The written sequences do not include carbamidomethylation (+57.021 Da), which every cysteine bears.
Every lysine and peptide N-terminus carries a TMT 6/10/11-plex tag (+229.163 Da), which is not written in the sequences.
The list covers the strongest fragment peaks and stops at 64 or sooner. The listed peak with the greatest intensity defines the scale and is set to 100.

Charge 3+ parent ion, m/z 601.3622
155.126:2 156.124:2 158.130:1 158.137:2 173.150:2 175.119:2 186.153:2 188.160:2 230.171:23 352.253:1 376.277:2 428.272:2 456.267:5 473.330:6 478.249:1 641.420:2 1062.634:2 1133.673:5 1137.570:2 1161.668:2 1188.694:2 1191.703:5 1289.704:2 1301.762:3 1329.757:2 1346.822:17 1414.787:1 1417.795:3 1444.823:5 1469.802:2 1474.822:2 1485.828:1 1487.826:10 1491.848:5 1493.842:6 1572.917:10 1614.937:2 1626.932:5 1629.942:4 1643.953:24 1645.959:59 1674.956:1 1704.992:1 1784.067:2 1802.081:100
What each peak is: y1 = 376.28; y2 = 473.33; y4 = 641.42; b2 = 478.25; b7 = 1161.67; b9 = 1329.76; a7 = 1133.67; a9 = 1301.76; precursor = 1802.08; whole tag = 230.17
Candidates, best first:
1) PEPAKSAPAPK with a sodium ion in place of a proton (+21.982 Da) (unlocalised), 0.40
2) none of these, 0.60

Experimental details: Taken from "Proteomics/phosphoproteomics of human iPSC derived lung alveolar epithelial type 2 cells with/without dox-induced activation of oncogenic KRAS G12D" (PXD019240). The sample analysed here came from Homo sapiens. Recorded for this sample: strain: iPSC line with NKX2-1 GFP and SFTPC tdTomato reporters; material: iPSC-derived alveolar epithelial type 2 cells; genotype: doxycycline-inducible KRAS G12D in AAVS1; extract: whole proteome; tmt mix: doxycycline vs vehicle. Digested with trypsin. Acquisition instrument: Q Exactive HF-X. Fragment m/z values are singly charged equivalents where a charge could be assigned, and as recorded otherwise.